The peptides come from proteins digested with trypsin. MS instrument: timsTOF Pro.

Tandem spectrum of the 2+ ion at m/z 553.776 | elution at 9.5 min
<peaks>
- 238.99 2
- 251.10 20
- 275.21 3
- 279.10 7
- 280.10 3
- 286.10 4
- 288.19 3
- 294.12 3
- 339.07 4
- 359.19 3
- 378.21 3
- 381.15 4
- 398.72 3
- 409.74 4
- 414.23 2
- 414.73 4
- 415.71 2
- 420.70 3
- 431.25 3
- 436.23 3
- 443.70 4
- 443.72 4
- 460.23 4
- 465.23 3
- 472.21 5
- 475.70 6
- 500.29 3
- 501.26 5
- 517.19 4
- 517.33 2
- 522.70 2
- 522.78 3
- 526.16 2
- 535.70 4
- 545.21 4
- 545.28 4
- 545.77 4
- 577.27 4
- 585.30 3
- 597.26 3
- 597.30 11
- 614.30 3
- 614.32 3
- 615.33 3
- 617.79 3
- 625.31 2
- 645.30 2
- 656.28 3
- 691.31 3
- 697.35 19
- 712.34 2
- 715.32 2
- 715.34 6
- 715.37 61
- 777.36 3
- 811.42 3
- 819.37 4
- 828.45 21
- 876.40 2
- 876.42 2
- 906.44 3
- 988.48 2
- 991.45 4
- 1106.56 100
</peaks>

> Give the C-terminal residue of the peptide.
Residue: lysine (K).

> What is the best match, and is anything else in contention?
DYLTNQQPK
Confidence: secure, 99%

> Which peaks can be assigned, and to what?
715.37 y6, 828.45 y7, 251.10 a2, 697.35 y6-H2O, 597.30 y5-NH3, 279.10 b2, 472.21 int TNQQ, 414.73 y7^2, 500.29 y4, 614.32 y5, 811.42 y7-NH3

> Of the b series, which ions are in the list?
b2.

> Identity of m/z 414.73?
The ion observed at m/z 414.73 is y7^2. It represents the last 7 residues (LTNQQPK), charge 2+.

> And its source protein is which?
Mediator of RNA polymerase II transcription subunit 9 (CSE2, P33308), residues 44 to 52.